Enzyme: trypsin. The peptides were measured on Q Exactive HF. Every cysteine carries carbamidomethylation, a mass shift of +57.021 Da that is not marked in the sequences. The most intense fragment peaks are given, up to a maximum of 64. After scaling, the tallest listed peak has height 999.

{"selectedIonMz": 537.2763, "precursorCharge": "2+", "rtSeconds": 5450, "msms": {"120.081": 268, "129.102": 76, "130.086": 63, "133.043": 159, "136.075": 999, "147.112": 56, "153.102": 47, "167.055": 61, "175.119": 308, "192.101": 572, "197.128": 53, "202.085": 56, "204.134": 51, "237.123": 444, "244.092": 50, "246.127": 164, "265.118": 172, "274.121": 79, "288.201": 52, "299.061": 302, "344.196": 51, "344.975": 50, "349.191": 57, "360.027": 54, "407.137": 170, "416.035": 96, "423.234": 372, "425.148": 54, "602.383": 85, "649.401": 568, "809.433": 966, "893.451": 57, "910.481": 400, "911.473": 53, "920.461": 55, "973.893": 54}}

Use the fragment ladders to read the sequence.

Precursor m/z 537.2763, charge 2+, neutral mass 1072.538 Da.

Reading from the C-terminal end, the y series starts at water plus a proton (19.018):
y1 175.119: +156.101 = R
y3 423.234: +248.115 = maybe F + T; order not shown
y5 649.401: +226.167 = possibly L/I + L/I
y6 809.433: +160.032 = C(+57.02)
y7 910.481: +101.048 = T
Last y -> MH+ (whole peptide): 163.06 = Y

b ladder from the N-terminus, baseline proton = 1.007:
b2 265.118: +264.111 = maybe T + Y; order not shown
b3 425.148: +160.030 = C(+57.02)

Sequence with mass gaps: YTC<gap 226.167><gap 248.115>R.

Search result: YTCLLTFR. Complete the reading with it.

LL weighs 226.168, for the gap of 226.167.
TF weighs 248.116, for the gap of 248.115.
Its calculated mass is 1072.538 Da, and the precursor gives 1072.538.

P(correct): 99%
Ion assignments: y1 = 175.119 | y3 = 423.234 | y5 = 649.401 | y6 = 809.433 | y7 = 910.481 | b2 = 265.118 | b3 = 425.148 | y7-NH3 = 893.451 | b3-H2O = 407.137 | a2 = 237.123 | int. CL-CO = 246.127 | int. CL = 274.121 | F immonium = 120.081 | C(cam) immonium = 133.043 | Y immonium = 136.075